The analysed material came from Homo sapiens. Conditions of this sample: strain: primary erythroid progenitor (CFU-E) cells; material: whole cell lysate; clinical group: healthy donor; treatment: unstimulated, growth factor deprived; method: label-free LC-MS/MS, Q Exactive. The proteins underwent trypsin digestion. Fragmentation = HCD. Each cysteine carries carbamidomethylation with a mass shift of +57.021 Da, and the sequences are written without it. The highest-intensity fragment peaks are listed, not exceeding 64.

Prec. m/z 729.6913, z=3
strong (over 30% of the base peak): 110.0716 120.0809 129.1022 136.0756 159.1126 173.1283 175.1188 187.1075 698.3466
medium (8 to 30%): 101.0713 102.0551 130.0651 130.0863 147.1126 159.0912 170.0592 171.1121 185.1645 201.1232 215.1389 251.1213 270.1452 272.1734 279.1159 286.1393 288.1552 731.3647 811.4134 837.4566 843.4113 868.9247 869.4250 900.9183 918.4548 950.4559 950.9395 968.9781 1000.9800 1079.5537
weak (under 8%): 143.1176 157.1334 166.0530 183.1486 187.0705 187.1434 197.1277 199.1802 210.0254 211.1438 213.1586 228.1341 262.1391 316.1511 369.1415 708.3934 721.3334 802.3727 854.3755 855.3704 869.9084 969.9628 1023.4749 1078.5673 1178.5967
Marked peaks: 159.11 a2+ | 175.12 y1+ | 187.11 b2+ | 136.08 Imm-Y | 900.92 y14++ | 1000.98 y16++ | 968.98 y16-CH4SO++ | 288.16 b3+ | 869.43 y14-CH4SO++ M+1 | 270.15 b3-H2O+ | 843.41 y13++ | 868.92 y14-CH4SO++ | 837.46 y6+ | 950.46 y15++ | 918.45 y15-CH4SO++ | 102.06 Imm-E | 316.15 int. TVD | 708.39 y5+
Sequences that fit: {"SVTVDSM[Oxidation]DEEKIEEYLKR": "90%"}
Precursor error: +4.9 ppm
Backbone bonds with an ion: 7 of 17
Protein: Transcription initiation factor IIE subunit beta (GTF2E2, P29084)
Protein positions: 222-239
Species: Homo sapiens
Measured neutral mass: 2186.052 Da